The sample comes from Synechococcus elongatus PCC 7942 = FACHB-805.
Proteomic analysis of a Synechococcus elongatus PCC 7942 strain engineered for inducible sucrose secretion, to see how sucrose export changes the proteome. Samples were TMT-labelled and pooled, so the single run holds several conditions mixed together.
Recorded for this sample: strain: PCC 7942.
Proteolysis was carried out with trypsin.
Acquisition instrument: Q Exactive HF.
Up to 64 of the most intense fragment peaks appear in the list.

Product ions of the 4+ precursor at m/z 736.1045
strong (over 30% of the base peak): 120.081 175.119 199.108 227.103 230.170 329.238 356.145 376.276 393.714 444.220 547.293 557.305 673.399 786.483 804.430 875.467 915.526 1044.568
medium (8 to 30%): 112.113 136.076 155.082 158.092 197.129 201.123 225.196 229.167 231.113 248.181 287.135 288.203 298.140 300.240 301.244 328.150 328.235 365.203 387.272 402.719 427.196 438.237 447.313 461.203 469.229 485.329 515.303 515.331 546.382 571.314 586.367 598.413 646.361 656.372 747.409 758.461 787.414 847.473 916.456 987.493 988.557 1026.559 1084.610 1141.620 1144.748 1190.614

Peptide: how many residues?
Number of residues: 27.

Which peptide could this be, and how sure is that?
(+229.16)-TTDVTGAISDFTADDGSAAEMVIPGDR
Chance of being right: 0.99
Other possibilities: none close

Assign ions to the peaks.
y1 175.12
y4 444.22
y5 557.31
y6 656.37
y7 787.41
y8 916.46
y9 987.49
b3 547.29
b4 646.36
b5 747.41
b6 804.43
b7 875.47
b8 988.56
b10 1190.61
y1-NH3 158.09
y4-NH3 427.20
a7 847.47
internal GSAA 287.14
F immonium 120.08
intact tag 230.17

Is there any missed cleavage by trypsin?
Zero missed sites.

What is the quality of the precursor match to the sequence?
Error in ppm: +0.9 (calculated m/z 736.1038).

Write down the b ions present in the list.
b3, b4, b5, b6, b7, b8 and b10.

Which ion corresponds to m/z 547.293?
m/z 547.293 is b3: the first 3 residues (TTD), charge 1+.